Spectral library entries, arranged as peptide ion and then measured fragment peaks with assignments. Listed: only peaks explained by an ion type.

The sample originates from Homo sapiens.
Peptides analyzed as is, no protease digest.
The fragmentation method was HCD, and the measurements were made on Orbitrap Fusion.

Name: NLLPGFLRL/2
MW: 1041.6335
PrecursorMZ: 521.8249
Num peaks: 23
86.096 29 Imm-L/I
120.081 3 Imm-F
132.102 2 y1
155.082 5 int PG
200.140 30 a2
211.108 1 b2-NH3
228.134 20 b2
271.177 2 y2-NH3
288.203 1 y2
302.150 5 int PGF
313.224 4 a3
323.208 2 b3-H2O
324.192 2 b3-NH3
341.219 31 b3
351.719 7 y6++
408.261 4 y7++
415.235 1 int LPGF
513.315 1 p-NH3++
571.335 1 int PGFLR
605.377 6 y5
685.403 4 y6-NH3
702.429 100 y6
815.514 17 y7
Match probability: 0.99

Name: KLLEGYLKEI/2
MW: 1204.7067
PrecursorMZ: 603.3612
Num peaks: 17
86.096 100 Imm-L/I
102.055 14 Imm-E
132.102 22 y1
136.075 48 Imm-Y
225.159 12 b2-NH3
242.186 21 b2
243.134 45 y2-H2O
389.241 20 y3
537.815 25 b9++
594.361 13 p-H2O++
704.400 19 b6
817.485 38 b7
833.443 15 y7-H2O
851.454 11 y7
945.577 26 b8
964.537 22 y8
1077.617 18 y9
Match probability: 0.99